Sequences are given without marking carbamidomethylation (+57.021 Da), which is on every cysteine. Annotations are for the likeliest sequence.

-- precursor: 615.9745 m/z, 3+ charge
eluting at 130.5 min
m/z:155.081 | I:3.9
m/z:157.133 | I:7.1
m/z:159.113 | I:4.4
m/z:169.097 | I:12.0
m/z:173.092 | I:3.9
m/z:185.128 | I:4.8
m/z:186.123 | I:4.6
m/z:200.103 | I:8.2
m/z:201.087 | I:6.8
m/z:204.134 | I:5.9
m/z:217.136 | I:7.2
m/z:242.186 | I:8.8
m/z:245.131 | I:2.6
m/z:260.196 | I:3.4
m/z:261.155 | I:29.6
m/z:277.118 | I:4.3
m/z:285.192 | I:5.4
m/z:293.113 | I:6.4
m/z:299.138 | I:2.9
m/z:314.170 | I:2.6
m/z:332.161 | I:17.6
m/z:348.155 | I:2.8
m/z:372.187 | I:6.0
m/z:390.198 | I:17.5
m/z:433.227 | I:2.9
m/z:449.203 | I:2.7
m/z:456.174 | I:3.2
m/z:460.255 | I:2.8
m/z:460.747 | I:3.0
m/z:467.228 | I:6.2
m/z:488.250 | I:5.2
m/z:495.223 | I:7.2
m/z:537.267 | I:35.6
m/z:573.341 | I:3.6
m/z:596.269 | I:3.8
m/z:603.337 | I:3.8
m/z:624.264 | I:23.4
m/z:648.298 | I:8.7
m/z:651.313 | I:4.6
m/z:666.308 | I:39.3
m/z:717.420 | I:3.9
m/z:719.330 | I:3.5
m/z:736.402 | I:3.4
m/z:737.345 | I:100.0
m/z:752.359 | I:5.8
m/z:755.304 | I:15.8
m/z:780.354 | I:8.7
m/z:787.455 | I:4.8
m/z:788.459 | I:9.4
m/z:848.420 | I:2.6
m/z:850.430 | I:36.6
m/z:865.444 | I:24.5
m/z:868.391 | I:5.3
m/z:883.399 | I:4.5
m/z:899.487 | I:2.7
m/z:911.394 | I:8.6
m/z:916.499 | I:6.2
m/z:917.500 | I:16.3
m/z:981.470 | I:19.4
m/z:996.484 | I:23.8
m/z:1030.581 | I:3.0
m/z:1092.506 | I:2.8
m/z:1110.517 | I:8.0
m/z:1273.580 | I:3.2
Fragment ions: 157.133 internal LA-CO, 169.097 internal PA, 173.092 internal AE-CO, 185.128 internal LA, 186.123 y(2)-H2O, 201.087 internal AE, 204.134 y(2), 217.136 internal ML-CO, 242.186 b(2), 245.131 internal ML, 261.155 y(3), 277.118 internal EF, 293.113 internal YE, 314.170 internal LAE, 332.161 internal PAY, 348.155 internal AEF, 372.187 y(4)-H2O, 390.198 y(4), 433.227 b(7)++, 456.174 internal YYE, 460.255 internal KPAY, 495.223 internal PAYY, 537.267 y(5), 573.341 b(5), 624.264 internal PAYYE, 648.298 y(6)-H2O, 666.308 y(6), 719.330 y(7)-H2O, 736.402 b(6), 737.345 y(7), 755.304 internal PAYYEM, 848.420 b(7)-NH3, 850.430 y(8), 865.444 b(7), 981.470 y(9), 996.484 b(8), 1092.506 y(10)-H2O, 1110.517 y(10), 1273.580 y(11)
Sequence: IKPAYYEMLAEFEGGK
Confidence in the match: firm, 99%
Chemical formula: C86H128N18O25S
Cleavages seen: 11 of 15
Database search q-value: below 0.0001
From protein: Large ribosomal subunit protein bL31 (rpmE, P58413)
Protein positions: 50-65
Neutral mass: 1844.902 Da

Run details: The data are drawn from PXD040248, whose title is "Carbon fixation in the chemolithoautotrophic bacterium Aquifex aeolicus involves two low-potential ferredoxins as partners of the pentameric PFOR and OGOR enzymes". Species of origin: Aquifex aeolicus. Shotgun proteomic profiling of the chemolithoautotrophic hyperthermophile Aquifex aeolicus grown on hydrogen, thiosulfate and CO2, to check which carbon fixation enzymes (reverse TCA cycle, putative Wood-Ljungdahl-like pathway) are produced. These two runs are duplicate total-protein extracts prepared with the S-Trap method; there is no experimental contrast. The sample: strain: VF5; material: cells; medium: SME mineral medium with thiosulfate under H2/CO2; time: late exponential phase; extract: total protein extract (5% SDS), S-Trap digestion. The peptides result from digestion with trypsin. Instrument: Q Exactive, HCD.